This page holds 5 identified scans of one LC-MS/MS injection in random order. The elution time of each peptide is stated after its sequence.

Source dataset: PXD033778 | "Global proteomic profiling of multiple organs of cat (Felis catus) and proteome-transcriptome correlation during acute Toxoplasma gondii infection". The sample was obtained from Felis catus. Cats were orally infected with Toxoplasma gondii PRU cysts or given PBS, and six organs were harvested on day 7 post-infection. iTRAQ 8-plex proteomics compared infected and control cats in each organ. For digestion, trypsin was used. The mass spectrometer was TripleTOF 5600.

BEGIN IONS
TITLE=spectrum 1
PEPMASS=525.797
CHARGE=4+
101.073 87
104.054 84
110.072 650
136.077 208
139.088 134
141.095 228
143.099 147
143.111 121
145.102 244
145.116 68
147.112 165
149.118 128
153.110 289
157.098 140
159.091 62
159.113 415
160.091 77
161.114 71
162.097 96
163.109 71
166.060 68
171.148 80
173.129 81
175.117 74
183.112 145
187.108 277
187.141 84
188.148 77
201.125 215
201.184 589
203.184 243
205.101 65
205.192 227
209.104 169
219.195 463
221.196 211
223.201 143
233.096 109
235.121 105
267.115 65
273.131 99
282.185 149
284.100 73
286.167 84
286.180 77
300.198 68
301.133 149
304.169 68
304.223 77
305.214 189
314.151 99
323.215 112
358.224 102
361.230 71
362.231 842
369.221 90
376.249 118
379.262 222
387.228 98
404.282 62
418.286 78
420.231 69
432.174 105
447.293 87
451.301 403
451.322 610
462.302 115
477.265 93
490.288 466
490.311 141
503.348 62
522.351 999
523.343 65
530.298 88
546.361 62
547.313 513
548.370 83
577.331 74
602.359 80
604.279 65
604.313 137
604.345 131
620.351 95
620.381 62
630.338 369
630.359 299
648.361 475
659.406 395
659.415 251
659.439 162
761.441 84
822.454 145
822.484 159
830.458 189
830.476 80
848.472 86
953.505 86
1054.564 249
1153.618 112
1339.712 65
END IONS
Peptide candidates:
1. (+304.21)-GQGTLSVVTMYHAK(+304.21): 0.99
Fragment ions: 104.054: imm. M, 110.072: imm. H, 136.077: imm. Y, 305.214: whole tag, 362.231: b1, 451.322: y1, 462.302: a2, 477.265: y5^2, 490.288: b2, 522.351: y2, 530.298: b3-17, 547.313: b3, 577.331: y7^2, 630.359: b4-18, 648.361: b4, 659.415: y3, 761.441: b5, 822.484: y4, 830.476: b6-18, 848.472: b6, 953.505: y5, 1054.564: y6, 1153.618: y7, 1339.712: y9
Recorded at 25.6 min

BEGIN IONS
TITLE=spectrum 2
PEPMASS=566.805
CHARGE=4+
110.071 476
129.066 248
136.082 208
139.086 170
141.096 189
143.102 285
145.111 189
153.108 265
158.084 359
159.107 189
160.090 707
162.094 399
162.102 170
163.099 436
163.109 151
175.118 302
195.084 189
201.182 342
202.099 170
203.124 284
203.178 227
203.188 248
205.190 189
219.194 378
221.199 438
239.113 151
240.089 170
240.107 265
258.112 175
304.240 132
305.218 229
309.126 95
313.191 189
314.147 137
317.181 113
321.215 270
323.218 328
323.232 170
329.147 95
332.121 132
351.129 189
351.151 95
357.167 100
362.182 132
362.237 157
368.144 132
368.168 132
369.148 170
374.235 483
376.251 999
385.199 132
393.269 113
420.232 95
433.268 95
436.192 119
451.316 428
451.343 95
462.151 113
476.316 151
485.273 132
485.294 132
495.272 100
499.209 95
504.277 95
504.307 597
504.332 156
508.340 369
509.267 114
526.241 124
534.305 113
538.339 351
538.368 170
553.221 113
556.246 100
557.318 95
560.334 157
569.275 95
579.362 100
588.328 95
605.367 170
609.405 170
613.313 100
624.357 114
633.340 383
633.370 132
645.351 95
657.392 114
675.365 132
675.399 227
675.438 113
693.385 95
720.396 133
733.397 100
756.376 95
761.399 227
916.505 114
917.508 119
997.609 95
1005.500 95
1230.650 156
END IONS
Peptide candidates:
1. (+304.21)-AQEQQQQMAELHSK(+304.21): 0.99
Fragment ions: 110.071: imm. H, 332.121: int MAE, 376.251: b1, 451.316: y1, 476.316: a2, 504.307: b2, 538.339: y2, 605.367: a3, 633.340: b3, 657.392: y3-18, 675.399: y3, 761.399: b4, 917.508: y5, 1230.650: y8-17
Recorded at 18.1 min

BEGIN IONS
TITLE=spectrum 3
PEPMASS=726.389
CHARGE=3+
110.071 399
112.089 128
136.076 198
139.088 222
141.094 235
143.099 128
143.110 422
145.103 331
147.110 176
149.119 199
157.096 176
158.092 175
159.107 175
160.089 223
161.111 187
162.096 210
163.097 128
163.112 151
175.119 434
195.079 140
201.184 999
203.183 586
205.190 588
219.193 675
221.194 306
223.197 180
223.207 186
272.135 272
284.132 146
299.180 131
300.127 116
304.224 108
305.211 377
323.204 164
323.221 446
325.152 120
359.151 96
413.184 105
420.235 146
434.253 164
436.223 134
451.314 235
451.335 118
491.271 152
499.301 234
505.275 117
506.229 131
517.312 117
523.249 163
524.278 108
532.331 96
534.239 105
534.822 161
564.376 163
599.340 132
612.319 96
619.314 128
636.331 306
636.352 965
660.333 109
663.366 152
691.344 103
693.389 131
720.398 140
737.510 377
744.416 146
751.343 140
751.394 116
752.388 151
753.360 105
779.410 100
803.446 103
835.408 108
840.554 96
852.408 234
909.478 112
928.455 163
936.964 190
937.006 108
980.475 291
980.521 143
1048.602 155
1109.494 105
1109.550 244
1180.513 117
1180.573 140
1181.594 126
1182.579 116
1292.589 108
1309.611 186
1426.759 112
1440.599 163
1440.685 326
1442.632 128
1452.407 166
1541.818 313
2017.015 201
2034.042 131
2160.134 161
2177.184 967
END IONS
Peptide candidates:
1. (+304.21)-K(+304.21)MEAEQTDLSFNR: 0.99
Fragment ions: 158.092: y1-17, 175.119: y1, 272.135: y2-17, 305.211: whole tag, 436.223: y3, 499.301: b3^2, 506.229: y4-17, 534.822: b4^2, 599.340: b5^2, 619.314: y5-17, 636.352: y5, 663.366: b6^2, 720.398: precursor-18^3, 737.510: b1, 835.408: y7-17, 840.554: a2, 852.408: y7, 980.475: y8, 1180.573: y10, 1292.589: y11-17, 1309.611: y11, 1426.759: b7, 1541.818: b8
Recorded at 23.5 min

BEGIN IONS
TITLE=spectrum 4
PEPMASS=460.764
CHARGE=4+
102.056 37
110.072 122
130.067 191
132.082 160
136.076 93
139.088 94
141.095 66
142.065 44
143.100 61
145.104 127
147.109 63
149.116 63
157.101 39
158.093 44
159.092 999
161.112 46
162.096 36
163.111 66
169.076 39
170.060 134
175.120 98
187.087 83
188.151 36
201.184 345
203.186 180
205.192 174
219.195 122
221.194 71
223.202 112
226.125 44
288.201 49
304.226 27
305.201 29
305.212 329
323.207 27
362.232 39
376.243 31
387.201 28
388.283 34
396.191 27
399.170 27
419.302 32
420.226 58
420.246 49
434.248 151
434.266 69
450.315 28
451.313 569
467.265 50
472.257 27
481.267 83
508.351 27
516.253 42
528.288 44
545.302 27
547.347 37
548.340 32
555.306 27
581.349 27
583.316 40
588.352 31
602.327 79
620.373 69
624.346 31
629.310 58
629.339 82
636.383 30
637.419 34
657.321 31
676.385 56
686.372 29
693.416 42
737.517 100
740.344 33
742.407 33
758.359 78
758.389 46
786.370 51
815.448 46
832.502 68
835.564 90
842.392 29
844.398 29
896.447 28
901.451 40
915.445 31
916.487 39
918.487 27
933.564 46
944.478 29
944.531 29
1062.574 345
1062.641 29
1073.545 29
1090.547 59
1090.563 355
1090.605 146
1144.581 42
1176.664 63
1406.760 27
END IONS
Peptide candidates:
1. (+304.21)-ELEREELWK(+304.21): 0.99
Fragment ions: 102.056: imm. E, 159.092: imm. W, 305.212: whole tag, 434.248: b1, 451.313: y1, 472.257: b5-18^2, 481.267: b5^2, 547.347: b2, 602.327: b7^2, 620.373: y2-17, 676.385: b3, 686.372: b8-18^2, 815.448: b4-17, 1062.574: a6, 1073.545: b6-17, 1090.563: b6
Recorded at 25.7 min

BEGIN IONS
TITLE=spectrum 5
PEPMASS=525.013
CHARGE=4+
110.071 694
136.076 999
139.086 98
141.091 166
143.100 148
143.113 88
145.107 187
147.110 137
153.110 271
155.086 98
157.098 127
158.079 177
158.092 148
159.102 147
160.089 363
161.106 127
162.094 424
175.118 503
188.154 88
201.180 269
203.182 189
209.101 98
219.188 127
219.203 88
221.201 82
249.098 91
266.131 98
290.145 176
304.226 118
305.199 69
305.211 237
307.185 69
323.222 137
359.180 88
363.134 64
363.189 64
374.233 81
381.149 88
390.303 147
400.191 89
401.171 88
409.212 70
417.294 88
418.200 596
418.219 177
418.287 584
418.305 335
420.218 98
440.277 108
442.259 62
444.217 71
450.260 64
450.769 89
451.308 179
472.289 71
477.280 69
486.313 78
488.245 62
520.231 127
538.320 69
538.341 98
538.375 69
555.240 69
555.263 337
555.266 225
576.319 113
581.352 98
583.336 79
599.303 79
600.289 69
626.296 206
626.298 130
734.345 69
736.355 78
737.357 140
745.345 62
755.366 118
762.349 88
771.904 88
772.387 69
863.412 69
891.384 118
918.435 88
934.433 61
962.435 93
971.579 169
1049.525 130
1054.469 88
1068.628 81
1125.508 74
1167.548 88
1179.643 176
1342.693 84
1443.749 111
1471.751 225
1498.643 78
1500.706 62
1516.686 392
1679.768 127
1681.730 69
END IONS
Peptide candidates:
1. (+304.21)-IYPSREEYEAHQDR: 0.99
Fragment ions: 110.071: imm. H, 136.076: imm. Y, 158.092: y1-17, 175.118: y1, 290.145: y2, 305.211: whole tag, 381.149: int HQD, 390.303: a1, 400.191: y3-18, 401.171: y3-17, 418.200: y3, 418.305: b1, 555.263: y4, 581.352: b2, 626.298: y5, 771.904: b10^2, 1179.643: b7, 1342.693: b8, 1443.749: a9, 1471.751: b9, 1498.643: y12-18, 1516.686: y12, 1679.768: y13
Recorded at 17.2 min